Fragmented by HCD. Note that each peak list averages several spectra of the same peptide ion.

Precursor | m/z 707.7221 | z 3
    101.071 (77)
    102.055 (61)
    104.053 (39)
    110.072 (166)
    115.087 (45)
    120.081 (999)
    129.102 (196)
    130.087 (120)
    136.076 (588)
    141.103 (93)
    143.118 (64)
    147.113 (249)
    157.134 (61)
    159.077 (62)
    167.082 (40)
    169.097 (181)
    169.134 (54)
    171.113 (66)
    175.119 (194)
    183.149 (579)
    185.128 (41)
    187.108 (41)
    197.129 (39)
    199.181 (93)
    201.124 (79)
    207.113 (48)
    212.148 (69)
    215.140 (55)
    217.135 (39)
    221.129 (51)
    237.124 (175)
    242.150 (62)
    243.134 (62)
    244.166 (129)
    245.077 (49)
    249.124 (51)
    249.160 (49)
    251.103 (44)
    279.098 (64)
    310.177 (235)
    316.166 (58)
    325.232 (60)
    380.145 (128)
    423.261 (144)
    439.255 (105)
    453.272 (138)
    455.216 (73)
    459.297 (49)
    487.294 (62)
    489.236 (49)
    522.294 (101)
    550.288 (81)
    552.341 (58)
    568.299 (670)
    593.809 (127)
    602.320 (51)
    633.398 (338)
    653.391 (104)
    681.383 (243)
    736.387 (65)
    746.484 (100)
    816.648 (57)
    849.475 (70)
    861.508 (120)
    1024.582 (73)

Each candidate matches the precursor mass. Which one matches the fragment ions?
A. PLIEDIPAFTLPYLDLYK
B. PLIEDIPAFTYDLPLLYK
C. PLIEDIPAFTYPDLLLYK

Candidate B, PLIEDIPAFTYDLPLLYK.

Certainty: 99%
Interpreted peaks:
120.081	imm(F)
568.299	b5
136.076	imm(Y)
183.149	a2
633.398	y5
147.113	y1
681.383	b6
310.177	y2
129.102	y1-H2O
169.097	internal-PA
423.261	y3
453.272	b4
380.145	internal-TYD
861.508	y7
130.087	y1-NH3
439.255	internal-DLPL
653.391	a6
746.484	y6
141.103	internal-PA-CO
550.288	b5-H2O
455.216	internal-EDIP
1024.582	y8
849.475	b8
279.098	internal-YD
487.294	internal-PLLY
243.134	internal-IE
102.055	imm(E)
316.166	internal-PAF
215.140	internal-IE-CO
249.124	internal-FT
221.129	internal-FT-CO
489.236	internal-YDLP
245.077	internal-ED
251.103	internal-YD-CO